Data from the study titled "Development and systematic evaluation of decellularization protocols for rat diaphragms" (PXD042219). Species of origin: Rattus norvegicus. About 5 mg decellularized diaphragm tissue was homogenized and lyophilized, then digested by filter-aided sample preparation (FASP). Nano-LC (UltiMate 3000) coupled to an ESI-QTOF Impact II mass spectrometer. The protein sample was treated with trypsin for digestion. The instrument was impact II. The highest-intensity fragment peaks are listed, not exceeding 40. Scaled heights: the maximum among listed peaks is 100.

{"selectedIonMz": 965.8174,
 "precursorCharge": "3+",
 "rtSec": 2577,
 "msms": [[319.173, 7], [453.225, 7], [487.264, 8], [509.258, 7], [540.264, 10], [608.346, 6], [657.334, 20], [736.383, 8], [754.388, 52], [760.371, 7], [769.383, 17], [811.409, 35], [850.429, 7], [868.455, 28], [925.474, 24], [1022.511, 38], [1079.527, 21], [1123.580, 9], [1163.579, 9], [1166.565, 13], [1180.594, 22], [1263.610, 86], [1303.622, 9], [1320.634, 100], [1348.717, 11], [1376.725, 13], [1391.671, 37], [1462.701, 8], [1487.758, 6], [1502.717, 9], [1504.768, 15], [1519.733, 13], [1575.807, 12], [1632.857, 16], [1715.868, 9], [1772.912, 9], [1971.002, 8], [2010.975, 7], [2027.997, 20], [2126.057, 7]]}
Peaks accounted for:
m/z 1320.634: y15
m/z 1263.610: y14
m/z 754.388: y8
m/z 1391.671: y16
m/z 811.409: y9
m/z 868.455: b9
m/z 925.474: b10
m/z 1180.594: b13
m/z 1079.527: y12
m/z 2027.997: y24
m/z 657.334: y7
m/z 769.383: b8
m/z 1632.857: b19
m/z 1504.768: b17
m/z 1166.565: y13
m/z 1519.733: y18
m/z 1376.725: b15
m/z 1575.807: b18
m/z 540.264: y12 2+
m/z 1502.717: y18-NH3
m/z 1303.622: y15-NH3
m/z 1163.579: b13-NH3
m/z 1123.580: b12
m/z 1715.868: y20
m/z 487.264: y5
m/z 1971.002: b23
m/z 1462.701: y17
m/z 736.383: y8-H2O
m/z 319.173: y3
m/z 2010.975: y24-NH3
m/z 760.371: y18 2+
m/z 1487.758: b17-NH3
Assignment: GP[Oxidation]KGENGIVGPTGPVGAAGPSGPNGPP[Oxidation]GPAGSR (0.65)
Observed mass: 2894.430 Da